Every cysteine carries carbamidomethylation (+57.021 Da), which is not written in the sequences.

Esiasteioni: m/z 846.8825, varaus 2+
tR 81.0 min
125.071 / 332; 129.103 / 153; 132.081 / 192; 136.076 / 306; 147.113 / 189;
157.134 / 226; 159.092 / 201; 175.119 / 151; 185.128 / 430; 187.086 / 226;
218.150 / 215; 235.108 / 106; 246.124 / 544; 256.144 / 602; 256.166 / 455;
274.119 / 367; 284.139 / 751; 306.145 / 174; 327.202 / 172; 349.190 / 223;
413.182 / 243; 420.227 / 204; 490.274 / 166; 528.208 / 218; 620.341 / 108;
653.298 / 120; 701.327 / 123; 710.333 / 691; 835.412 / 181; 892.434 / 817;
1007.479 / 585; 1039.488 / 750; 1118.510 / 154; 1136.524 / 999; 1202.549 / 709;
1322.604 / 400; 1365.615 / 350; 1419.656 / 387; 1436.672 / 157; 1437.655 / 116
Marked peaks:
* 147.113 = y1
* 218.150 = y2
* 349.190 = y3
* 420.227 = y4
* 620.341 = y6
* 1007.479 = y10
* 1136.524 = y11
* 1322.604 = y12
* 1419.656 = y13
* 710.333 = y13^2
* 274.119 = b2
* 129.103 = y1-H2O
* 1118.510 = y11-H2O
* 653.298 = y12-NH3^2
* 701.327 = y13-H2O^2
* 246.124 = a2
* 256.144 = WP-CO internal
* 284.139 = WP internal
* 413.182 = PWE internal
* 528.208 = PWED internal
* 159.092 = Imm-W
Proposed sequence: SWPWEDGTNSLAMAK - highly likely, 90%
PTMs: none
Mass error: -6.4 ppm
Share of listed intensity explained: 55%
Bonds covered: 9 of 14
Protein: Xylose isomerase (A0A3Q7H3B4)
Residues: 112-126
Residues whose order the peaks leave open: S1-W2, D6-N9, S10-L11
Probable co-eluting peptide: ALAAYYFGSEEAMIR (2+, m/z 846.41): y1 175.119, b2 185.128, b3 256.166, b4 327.202, y9 1039.488, y10 1202.549, y11 1365.615

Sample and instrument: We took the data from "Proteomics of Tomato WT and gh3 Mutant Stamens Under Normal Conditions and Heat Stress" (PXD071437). Sample source (organism): Solanum lycopersicum. The sample: strain: Micro-Tom; material: stamens from 10 mm floral buds. Protease used: trypsin. Acquisition was done on Q Exactive.